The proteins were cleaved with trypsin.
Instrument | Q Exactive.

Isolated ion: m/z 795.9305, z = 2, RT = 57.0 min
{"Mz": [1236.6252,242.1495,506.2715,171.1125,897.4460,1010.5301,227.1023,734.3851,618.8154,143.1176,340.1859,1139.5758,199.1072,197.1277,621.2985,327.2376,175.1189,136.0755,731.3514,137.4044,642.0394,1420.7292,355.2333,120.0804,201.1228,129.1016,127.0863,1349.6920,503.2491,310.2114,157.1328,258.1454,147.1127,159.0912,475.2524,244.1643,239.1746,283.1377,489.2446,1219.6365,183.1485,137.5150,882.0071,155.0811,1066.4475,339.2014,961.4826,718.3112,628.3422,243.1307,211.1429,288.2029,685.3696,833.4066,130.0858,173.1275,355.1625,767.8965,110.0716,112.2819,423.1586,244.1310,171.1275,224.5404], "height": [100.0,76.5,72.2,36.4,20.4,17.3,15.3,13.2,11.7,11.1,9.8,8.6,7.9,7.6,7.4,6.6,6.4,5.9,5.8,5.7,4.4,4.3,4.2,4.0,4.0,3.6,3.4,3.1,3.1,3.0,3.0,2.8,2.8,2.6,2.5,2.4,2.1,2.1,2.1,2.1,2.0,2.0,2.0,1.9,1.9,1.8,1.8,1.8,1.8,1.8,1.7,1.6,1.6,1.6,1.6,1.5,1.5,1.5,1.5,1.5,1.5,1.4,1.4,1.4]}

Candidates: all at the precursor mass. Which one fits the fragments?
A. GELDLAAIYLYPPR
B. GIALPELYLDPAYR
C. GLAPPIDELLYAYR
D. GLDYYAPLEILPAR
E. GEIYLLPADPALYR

Final answer: B, GIALPELYLDPAYR.

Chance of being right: 99%
Ion assignments: y10 (1236.6252), b3 (242.1495), y4 (506.2715), b2 (171.1125), y7 (897.4460), y8 (1010.5301), internal-PE (227.1023), y6 (734.3851), y10++ (618.8154), a2 (143.1176), internal-LPE (340.1859), y9 (1139.5758), internal-PE-CO (199.1072), y5 (621.2985), a4 (327.2376), y1 (175.1189), imm. Y (136.0755), b4 (355.2333), internal-PELY (503.2491), y4-NH3 (489.2446), internal-LP-CO (183.1485), internal-LP (211.1429)